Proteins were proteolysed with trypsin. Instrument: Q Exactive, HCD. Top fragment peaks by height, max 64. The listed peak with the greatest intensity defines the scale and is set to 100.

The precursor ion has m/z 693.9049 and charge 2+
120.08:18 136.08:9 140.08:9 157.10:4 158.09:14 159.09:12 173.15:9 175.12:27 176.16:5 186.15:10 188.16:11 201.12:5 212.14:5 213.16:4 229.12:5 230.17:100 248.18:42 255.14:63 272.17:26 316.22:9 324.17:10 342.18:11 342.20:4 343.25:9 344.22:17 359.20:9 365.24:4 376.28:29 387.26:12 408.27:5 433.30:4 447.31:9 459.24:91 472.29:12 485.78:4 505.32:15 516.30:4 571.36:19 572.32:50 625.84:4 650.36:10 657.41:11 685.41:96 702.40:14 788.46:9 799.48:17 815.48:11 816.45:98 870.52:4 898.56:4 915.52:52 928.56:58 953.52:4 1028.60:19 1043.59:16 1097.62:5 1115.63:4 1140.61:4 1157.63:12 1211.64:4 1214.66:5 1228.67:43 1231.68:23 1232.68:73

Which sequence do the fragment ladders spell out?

Neutral precursor mass: 1385.795 Da, from m/z 693.9049 at charge 2+.

y ions: C-terminus first, starting mass water plus a proton (19.018):
y1 175.12: +156.10 = R
y2 272.17: +97.05 = P
y3 359.20: +87.03 = S
y4 472.29: +113.09 = L/I
y6 702.40: +230.11 = a gap that could be E + T, or M + V
y7 815.48: +113.08 = L/I
y8 928.56: +113.08 = L/I
y9 1043.59: +115.03 = D
Whole peptide (MH+) minus the last y ion: 343.21 = N with the terminal +229.16

Reading from the N-terminal end, the b series starts at a proton (1.007):
b1 344.22: +343.21 = N with the terminal +229.16
b2 459.24: +115.02 = D
b3 572.32: +113.08 = L/I
b4 685.41: +113.09 = L/I
b5 816.45: +131.04 = M
b6 915.52: +99.07 = V
b7 1028.60: +113.08 = L/I
b8 1115.63: +87.03 = S
Gap between the last b ion and the whole peptide (MH+, less water): 253.16 = a gap that could be P + R

Spectrum assigned to (tmt)-NDLLMVLSPR (calc. 1385.790 Da). The steps do not tell L from I, so the letters chosen there are not shown by the ladders.

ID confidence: confident, 99%
Assignments:
  175.12 y1
  272.17 y2
  359.20 y3
  472.29 y4
  702.40 y6
  815.48 y7
  928.56 y8
  1043.59 y9
  344.22 b1
  459.24 b2
  572.32 b3
  685.41 b4
  816.45 b5
  915.52 b6
  1028.60 b7
  1115.63 b8
  158.09 y1-NH3
  255.14 y2-NH3
  342.18 y3-NH3
  1097.62 b8-H2O
  316.22 a1
  657.41 a4
  788.46 a5
  201.12 int LS
  213.16 int VL
  229.12 int DL
  342.20 int DLL
  230.17 intact tag